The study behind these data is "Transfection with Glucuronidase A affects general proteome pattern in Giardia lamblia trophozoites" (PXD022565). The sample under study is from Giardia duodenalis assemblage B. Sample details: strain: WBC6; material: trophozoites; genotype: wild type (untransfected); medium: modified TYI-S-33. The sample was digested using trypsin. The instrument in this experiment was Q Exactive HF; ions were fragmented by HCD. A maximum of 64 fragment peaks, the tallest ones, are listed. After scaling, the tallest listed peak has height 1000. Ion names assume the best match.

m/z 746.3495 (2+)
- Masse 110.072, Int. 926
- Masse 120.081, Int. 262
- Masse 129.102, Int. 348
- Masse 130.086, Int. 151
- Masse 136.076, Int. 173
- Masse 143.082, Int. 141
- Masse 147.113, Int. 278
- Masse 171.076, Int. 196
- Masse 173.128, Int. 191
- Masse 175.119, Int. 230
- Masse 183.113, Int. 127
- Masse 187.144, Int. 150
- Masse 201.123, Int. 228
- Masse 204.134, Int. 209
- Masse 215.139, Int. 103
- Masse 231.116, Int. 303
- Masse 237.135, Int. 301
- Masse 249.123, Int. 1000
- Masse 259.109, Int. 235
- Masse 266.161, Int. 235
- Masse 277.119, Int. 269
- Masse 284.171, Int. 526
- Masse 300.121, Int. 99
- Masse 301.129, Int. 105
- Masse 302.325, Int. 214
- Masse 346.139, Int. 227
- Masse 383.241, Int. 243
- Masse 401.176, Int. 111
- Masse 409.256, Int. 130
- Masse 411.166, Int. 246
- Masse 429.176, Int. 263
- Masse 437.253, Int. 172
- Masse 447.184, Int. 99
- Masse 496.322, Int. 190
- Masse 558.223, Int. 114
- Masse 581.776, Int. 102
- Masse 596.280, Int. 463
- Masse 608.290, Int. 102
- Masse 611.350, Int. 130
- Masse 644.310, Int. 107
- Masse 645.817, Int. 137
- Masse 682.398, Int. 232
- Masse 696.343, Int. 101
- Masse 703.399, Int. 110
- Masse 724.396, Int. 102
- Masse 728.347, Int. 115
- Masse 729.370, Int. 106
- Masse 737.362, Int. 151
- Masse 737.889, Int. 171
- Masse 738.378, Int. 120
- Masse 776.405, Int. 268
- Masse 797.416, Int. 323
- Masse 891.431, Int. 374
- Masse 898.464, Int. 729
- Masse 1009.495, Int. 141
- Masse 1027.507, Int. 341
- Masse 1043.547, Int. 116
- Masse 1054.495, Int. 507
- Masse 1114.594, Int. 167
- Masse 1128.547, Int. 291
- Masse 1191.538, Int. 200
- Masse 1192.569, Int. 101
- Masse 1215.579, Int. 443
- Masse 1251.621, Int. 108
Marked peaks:
mz,ion
110.072,imm H
120.081,imm F
129.102,y1-H2O
130.086,y1-NH3
147.113,y1
237.135,int(VH)
249.123,a2
259.109,b2-H2O
266.161,y2-H2O
277.119,b2
284.171,y2
346.139,b3-H2O
383.241,y3
447.184,b4-H2O
496.322,y4
608.290,y11^2
611.350,y5
797.416,y7
898.464,y8
1009.495,y9-H2O
1027.507,y9
1128.547,y10
1215.579,y11
Matches:
1. EFSTETDADIVHK - 0.99
Precursor error: -3.0 ppm | Share of listed intensity explained: 51% | Backbone bonds with an ion: 10 of 12 | From protein: Protein Translation Initiation Factor 1A (IF-1A) (QR46_2166, A0A132NUS3) | Residues: 83-95 | Observed mass: 1490.684 Da | Stretches of unproven order: E1-F2, D7-A8